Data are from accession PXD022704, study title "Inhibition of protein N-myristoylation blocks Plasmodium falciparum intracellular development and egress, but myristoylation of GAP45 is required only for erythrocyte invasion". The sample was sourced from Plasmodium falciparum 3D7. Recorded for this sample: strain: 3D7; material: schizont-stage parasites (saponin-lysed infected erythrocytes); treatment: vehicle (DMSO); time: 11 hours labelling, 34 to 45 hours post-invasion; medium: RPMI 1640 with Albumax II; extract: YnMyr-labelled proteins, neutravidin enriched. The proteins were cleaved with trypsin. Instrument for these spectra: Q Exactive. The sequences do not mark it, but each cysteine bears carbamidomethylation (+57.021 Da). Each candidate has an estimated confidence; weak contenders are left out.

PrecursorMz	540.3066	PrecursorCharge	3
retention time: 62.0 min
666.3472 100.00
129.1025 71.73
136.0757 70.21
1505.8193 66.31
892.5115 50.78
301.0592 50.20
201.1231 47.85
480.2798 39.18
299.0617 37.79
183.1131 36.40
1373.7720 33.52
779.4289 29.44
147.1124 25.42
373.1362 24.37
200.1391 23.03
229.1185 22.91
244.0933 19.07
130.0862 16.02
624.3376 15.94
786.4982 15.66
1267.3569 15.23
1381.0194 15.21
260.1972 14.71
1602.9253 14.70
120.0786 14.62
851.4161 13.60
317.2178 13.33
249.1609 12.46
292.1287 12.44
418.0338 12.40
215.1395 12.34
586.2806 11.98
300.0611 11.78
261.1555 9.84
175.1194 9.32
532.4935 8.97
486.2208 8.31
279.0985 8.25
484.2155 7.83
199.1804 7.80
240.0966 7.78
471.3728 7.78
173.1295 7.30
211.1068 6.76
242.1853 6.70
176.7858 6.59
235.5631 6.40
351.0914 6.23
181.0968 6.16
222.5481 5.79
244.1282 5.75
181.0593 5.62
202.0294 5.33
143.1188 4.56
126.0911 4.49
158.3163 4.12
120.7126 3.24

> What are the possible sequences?
LDQELKLIGEYGLK
Assignment confidence: 0.99

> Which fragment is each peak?
m/z 666.3472: y6
m/z 129.1025: y1-H2O
m/z 136.0757: imm(Y)
m/z 1505.8193: y13
m/z 892.5115: y8
m/z 201.1231: a2
m/z 480.2798: y4
m/z 1373.7720: y12-NH3
m/z 779.4289: y7
m/z 147.1124: y1
m/z 373.1362: internal DQE
m/z 229.1185: b2
m/z 244.0933: internal DQ
m/z 130.0862: y1-NH3
m/z 260.1972: y2
m/z 317.2178: y3
m/z 486.2208: b4
m/z 211.1068: b2-H2O
m/z 242.1853: y2-H2O